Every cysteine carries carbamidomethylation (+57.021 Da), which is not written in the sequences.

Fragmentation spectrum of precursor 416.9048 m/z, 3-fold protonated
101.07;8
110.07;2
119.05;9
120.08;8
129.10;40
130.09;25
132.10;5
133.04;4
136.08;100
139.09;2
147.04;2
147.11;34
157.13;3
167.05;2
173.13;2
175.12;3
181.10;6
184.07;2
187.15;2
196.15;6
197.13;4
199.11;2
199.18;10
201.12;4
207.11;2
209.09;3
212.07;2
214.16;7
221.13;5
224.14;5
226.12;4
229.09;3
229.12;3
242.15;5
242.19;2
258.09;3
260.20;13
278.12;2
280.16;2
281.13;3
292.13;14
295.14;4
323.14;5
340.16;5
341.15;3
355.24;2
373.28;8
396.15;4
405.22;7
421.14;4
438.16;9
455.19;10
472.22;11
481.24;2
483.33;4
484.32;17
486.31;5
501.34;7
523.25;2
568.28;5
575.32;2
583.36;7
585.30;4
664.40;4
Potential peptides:
1. NNKDIYQLIK (confidence 99%)
Modifications: none | Elemental formula: C56H93N15O17 | Calculated mass: 1247.6874 Da | Precursor mass error: +4.1 ppm | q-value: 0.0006 | From protein: Tryptophanase (tnaA, A0AA87NSF4) | Protein positions: 272-281
Assigned peaks:
147.11,y1
260.20,y2
373.28,y3
187.15,y3(2+)
501.34,y4
664.40,y5
229.09,b2
472.22,b4
585.30,b5
129.10,y1-18
130.09,y1-17
242.19,y2-18
483.33,y4-18
484.32,y4-17
212.07,b2-17
340.16,b3-17
455.19,b4-17
568.28,b5-17
201.12,internal DI-28
214.16,internal QL-28
229.12,internal DI
242.15,internal QL
292.13,internal YQ
355.24,internal QLI
405.22,internal IYQ
101.07,Imm-Q
136.08,Imm-Y

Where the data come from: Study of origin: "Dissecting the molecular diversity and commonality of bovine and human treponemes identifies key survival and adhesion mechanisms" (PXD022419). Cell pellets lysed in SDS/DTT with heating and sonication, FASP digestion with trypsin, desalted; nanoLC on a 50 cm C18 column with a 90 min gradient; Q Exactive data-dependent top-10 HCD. The sample: organism: Treponema sp. T19; material: cell pellet. Digestion protease: trypsin. The mass spectrometer used for acquisition was Q Exactive.